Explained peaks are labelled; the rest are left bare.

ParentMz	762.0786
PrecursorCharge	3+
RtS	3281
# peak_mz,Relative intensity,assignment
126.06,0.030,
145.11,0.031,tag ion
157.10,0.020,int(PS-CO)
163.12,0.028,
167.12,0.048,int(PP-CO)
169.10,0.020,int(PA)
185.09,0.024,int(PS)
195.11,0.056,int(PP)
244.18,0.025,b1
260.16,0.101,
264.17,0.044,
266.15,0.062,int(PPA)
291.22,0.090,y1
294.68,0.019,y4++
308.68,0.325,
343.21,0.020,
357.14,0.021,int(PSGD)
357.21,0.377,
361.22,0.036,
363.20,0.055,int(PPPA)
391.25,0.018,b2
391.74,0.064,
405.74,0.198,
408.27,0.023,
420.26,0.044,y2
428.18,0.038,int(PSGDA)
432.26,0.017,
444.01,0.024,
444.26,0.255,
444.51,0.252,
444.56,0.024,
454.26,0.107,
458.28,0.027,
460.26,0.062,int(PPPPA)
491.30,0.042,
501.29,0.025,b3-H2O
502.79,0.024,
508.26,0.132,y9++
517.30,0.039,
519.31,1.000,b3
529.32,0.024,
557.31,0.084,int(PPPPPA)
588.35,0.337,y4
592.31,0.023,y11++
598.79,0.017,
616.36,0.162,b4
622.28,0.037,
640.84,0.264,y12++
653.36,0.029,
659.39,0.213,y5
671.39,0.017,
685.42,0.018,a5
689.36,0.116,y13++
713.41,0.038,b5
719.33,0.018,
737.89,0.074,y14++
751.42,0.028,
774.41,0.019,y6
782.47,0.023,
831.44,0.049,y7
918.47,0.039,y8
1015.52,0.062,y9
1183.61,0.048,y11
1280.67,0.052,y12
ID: [+144.1021]-VFQPPPPPPPAPSGDAPAEK[+144.1021]
Match probability: 99%
Modified residues: an iTRAQ 4-plex tag on the N-terminus and an iTRAQ 4-plex tag on K20
Calculated mass: 2283.2143 Da
Explained intensity: 60%
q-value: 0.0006
Protein's organism: Homo sapiens
Stretches of unproven order: P10-A11, P17-A18

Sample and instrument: Biological source: Homo sapiens. Quantitative proteomics comparing a metastatic clone of the colorectal cancer cell line HCT116 with its non-metastatic parent clone. Samples were iTRAQ 4-plex labelled (metastatic: 116/117. Recorded for this sample: strain: HCT116; material: cells; health: colorectal cancer; itraq mix: metastatic clone (116, 117) vs non-metastatic parent clone (114, 115). Peptides were generated by digestion with trypsin. Spectra from LTQ Orbitrap Velos.